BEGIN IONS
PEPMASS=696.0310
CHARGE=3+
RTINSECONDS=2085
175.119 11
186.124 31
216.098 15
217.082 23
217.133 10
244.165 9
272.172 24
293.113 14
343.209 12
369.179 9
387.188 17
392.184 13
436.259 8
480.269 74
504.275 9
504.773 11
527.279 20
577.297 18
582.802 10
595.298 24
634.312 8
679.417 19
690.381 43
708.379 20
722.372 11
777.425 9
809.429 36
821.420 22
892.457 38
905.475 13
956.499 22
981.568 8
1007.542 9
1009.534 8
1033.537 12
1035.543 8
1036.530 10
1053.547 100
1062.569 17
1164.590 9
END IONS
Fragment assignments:
| m/z | ion |
|---|---|
| 175.119 | y1 |
| 272.172 | y2 |
| 343.209 | y3 |
| 480.269 | y4 |
| 595.298 | y5 |
| 708.379 | y6 |
| 809.429 | y7 |
| 956.499 | y8 |
| 1053.547 | y9 |
| 527.279 | y9^2+ |
| 186.124 | b1 |
| 577.297 | b4 |
| 690.381 | b5 |
| 777.425 | b6 |
| 905.475 | b7 |
| 1033.537 | b8 |
| 1035.543 | y9-H2O |
| 1036.530 | y9-NH3 |
| 1164.590 | y10-NH3 |
| 582.802 | y10-NH3^2+ |
| 216.098 | int. SQ |
| 293.113 | int. YE |
| 392.184 | int. YEV |
Match: [Carbamidomethyl]-KYEVLSQQPFTLDHAPR
Certainty: probable, 85%
Other contenders: none
Modifications: carbamidomethylation on the N-terminus | Molecular formula: C94H144N26O28 | Calculated mass: 2085.0643 Da | Precursor error: +3.3 ppm | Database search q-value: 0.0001

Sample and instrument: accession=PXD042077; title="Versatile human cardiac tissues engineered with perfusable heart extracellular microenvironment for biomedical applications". The sample material stems from Sus scrofa domesticus. Recorded for this sample: material: decellularized heart extracellular matrix hydrogel. Enzyme used for proteolysis: trypsin. These are HCD spectra acquired on Q Exactive HF.